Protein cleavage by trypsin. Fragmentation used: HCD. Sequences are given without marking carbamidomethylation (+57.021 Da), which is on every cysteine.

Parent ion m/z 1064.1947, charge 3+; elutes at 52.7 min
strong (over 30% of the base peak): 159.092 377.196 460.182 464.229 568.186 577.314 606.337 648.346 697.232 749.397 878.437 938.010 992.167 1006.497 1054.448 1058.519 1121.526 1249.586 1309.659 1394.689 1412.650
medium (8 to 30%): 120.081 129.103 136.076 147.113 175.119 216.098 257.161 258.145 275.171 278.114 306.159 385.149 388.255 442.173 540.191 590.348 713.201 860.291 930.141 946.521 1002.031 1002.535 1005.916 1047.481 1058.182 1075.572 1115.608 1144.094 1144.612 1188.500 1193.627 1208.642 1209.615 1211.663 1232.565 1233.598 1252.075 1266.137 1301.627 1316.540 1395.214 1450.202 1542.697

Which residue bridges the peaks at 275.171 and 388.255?
gap=113.084; residue=leucine or isoleucine (L/I); residue mass=113.084

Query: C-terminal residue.
Lysine (K)

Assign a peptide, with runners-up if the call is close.
DTWGLSDEHFQPRPEAVQFFNVTTLQK
Match confidence: high

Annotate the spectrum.
F immonium: 120.081
y1-H2O: 129.103
y1: 147.113
W immonium: 159.092
y2-H2O: 257.161
y2-NH3: 258.145
y2: 275.171
b3-H2O: 385.149
y3: 388.255
b4-H2O: 442.173
b4: 460.182
y5: 590.348
y24(3+): 930.141
y16(2+): 938.010
y25(3+): 992.167
y17(2+): 1002.031
y17(2+)+i: 1002.535
b18(2+): 1047.481
precursor-H2O(3+): 1058.182
precursor-NH3(3+): 1058.519
y18(2+): 1075.572
y19(2+): 1144.094
b10: 1188.500
y20(2+): 1208.642
y21(2+): 1266.137
y22(2+): 1309.659
b11: 1316.540
y24(2+): 1394.689
b25-NH3(2+): 1450.202